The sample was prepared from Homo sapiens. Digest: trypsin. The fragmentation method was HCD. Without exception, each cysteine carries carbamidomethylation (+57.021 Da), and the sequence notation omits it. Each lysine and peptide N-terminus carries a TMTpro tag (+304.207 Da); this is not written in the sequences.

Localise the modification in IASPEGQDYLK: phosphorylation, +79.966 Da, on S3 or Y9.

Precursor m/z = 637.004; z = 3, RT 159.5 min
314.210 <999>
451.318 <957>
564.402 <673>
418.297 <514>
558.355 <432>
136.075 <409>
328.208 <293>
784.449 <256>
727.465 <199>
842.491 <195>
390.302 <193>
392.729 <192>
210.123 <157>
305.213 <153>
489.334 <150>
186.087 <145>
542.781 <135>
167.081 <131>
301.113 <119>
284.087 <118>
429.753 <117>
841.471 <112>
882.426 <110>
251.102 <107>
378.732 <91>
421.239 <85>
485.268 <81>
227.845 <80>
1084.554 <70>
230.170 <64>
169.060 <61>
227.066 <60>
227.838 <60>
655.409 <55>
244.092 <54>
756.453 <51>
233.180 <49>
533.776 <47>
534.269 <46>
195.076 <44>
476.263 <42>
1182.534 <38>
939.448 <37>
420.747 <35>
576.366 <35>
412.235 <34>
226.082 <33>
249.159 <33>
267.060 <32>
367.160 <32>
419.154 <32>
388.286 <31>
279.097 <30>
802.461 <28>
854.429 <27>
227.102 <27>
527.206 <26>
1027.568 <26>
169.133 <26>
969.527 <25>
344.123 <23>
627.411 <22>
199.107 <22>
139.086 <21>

IAS(+79.97)PEGQDYLK, with S3 as the site. The fragment evidence, y3 at 727.465, y4 at 842.491 and b5 at 882.426, agrees with S3 but not with Y9.

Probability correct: 99%
What each peak is:
* 136.08 = imm(Y)
* 186.09 = internal-GQ
* 199.11 = internal-PE-CO
* 227.10 = internal-PE
* 244.09 = internal-QD
* 251.10 = internal-DY-CO
* 279.10 = internal-DY
* 301.11 = internal-GQD
* 305.21 = tag ion
* 390.30 = a1
* 418.30 = b1
* 451.32 = y1
* 489.33 = b2
* 527.21 = internal-PEGQD
* 558.36 = b3-H3PO4
* 564.40 = y2
* 655.41 = b4-H3PO4
* 727.47 = y3
* 784.45 = b5-H3PO4
* 841.47 = b6-H3PO4
* 842.49 = y4
* 854.43 = a5
* 882.43 = b5
* 939.45 = b6
* 969.53 = b7-H3PO4
* 1027.57 = y6
* 1084.55 = b8-H3PO4
* 1182.53 = b8